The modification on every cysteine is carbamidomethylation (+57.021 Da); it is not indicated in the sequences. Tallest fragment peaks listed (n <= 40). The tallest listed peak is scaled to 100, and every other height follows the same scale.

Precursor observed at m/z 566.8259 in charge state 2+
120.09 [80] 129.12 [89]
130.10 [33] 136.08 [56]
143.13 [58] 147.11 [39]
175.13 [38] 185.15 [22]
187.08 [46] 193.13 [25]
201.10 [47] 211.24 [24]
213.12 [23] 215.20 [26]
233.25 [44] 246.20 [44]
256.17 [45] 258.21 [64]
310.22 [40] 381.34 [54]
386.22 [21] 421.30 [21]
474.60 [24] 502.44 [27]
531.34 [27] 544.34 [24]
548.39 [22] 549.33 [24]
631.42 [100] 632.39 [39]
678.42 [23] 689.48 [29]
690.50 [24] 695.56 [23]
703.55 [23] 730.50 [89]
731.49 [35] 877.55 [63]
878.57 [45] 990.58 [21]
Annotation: 120.09 = immonium F, 143.13 = b2, 175.13 = y1, 246.20 = y2, 256.17 = b3, 386.22 = b4-NH3, 502.44 = b5, 531.34 = y10++, 544.34 = y5, 631.42 = y6, 632.39 = y6 M+1, 689.48 = a7, 730.50 = y7, 731.49 = y7 M+1, 877.55 = y8, 878.57 = y8 M+1, 990.58 = y9
Call: AALFVSQAVAR [very high]
Modifications: none
Calculated mass: 1131.6400 Da
Intensity explained: 49%
Cleavages seen: 8 of 10
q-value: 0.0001
From protein: Uncharacterized protein (A0A913XYY0)
Residues whose order the peaks leave open: Q7-V9

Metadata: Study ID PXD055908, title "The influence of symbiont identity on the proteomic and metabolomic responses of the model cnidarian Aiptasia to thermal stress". The sample analysed here came from Exaiptasia diaphana. Experimental condition: material: host tissue fraction (symbionts removed). Peptides were generated by digestion with trypsin. Acquisition details: instrument Orbitrap Fusion Lumos, fragmentation HCD. The fragment scans are low resolution (about ±0.5 m/z).